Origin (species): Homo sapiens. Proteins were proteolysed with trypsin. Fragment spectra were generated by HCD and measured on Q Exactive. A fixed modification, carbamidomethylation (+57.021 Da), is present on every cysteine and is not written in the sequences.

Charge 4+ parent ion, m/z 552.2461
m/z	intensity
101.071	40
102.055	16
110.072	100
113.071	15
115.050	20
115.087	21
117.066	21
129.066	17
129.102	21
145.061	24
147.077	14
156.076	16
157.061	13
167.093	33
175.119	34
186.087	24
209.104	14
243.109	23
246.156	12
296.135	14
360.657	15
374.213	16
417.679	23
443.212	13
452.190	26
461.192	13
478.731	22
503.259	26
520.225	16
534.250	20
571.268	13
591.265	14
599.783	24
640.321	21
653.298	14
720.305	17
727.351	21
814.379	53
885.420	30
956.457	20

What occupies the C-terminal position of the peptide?
Arginine, R.

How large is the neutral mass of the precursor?
Subtract 1.00728 from the m/z and multiply the result by 4: 2204.955 Da.

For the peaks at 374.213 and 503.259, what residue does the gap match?
Between the peaks lies a gap of 129.046, matching glutamate (E), for which the residue mass is 129.043.

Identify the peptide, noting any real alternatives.
1. SGTHHAENSSGGQAASSHEQAR - 99%

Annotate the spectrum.
101.07 immonium Q; 102.06 immonium E; 110.07 immonium H; 115.05 internal GG; 117.07 a2; 145.06 b2; 175.12 y1; 186.09 internal GQ; 209.10 internal HA; 243.11 internal GGQ; 246.16 y2; 296.14 b6²⁺; 360.66 b7²⁺; 374.21 y3; 417.68 b8²⁺; 443.21 y8²⁺; 452.19 b9-H2O²⁺; 461.19 b9²⁺; 478.73 y9²⁺; 503.26 y4; 520.23 b5; 534.25 y10-NH3²⁺; 571.27 y11²⁺; 591.27 b6; 599.78 y12²⁺; 640.32 y5; 720.31 b7; 727.35 y6; 814.38 y7; 885.42 y8; 956.46 y9

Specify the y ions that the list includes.
y1, y2, y3, y4, y5, y6, y7, y8, y9, y11 and y12.